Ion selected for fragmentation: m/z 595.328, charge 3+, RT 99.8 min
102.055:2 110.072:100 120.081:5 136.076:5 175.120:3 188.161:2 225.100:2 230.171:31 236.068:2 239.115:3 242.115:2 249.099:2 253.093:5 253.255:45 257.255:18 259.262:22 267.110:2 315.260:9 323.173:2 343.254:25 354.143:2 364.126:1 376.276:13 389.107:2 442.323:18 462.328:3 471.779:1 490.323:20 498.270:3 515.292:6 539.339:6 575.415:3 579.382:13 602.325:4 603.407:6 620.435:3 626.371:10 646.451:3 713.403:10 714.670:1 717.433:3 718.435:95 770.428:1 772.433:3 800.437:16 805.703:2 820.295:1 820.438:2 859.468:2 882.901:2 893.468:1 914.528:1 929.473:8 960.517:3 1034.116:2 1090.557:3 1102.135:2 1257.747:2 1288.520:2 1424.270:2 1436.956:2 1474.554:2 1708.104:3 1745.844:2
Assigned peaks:
102.055	immonium E
110.072	immonium H
120.081	immonium F
136.076	immonium Y
225.100	internal DH-28
230.171	whole tag
239.115	internal HE-28
249.099	internal HE-18
253.093	internal DH
267.110	internal HE
315.260	a1
343.254	b1
354.143	internal HES
376.276	y1
462.328	a2
490.323	b2
539.339	y2
575.415	a3
603.407	b3
626.371	y3
713.403	y4
718.435	b4
800.437	y5
929.473	y6
Proposed sequence: (tmt)-IFLDHESSSYK(tmt)
Match confidence: 99%
Not ruled out: nothing close
Mods: a TMT 6/10/11-plex tag on the N-terminus and a TMT 6/10/11-plex tag on K11
Chemical formula: C76[13C]8H128N16[15N]2O24
Theoretical neutral mass: 1782.9558 Da
Matched intensity: 66%
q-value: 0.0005
Source protein: Thiaminase-2/PQQC domain-containing protein (MGAL_10B065752, A0A8B6EB99)
Residues: 98-108
Neutral mass: 1782.962 Da
Stretches of unproven order: none
Looks chimeric with: (tmt)-IVHLETSGLSPGSVR (3+, m/z 594.34): y1 175.120, b2 442.323, y5 515.292, b3 579.382, y6 602.325, y8 772.433, y9 859.468, y10 960.517

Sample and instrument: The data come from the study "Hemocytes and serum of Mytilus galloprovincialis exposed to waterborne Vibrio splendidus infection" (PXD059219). Origin (species): Mytilus galloprovincialis. Experimental condition: run type: fraction series; material: hemocytes; tmt mix: 5 control and 5 Vibrio splendidus infected pools; fraction: high pH fraction 6. Digestion was done with trypsin. Acquired on LTQ Orbitrap Elite.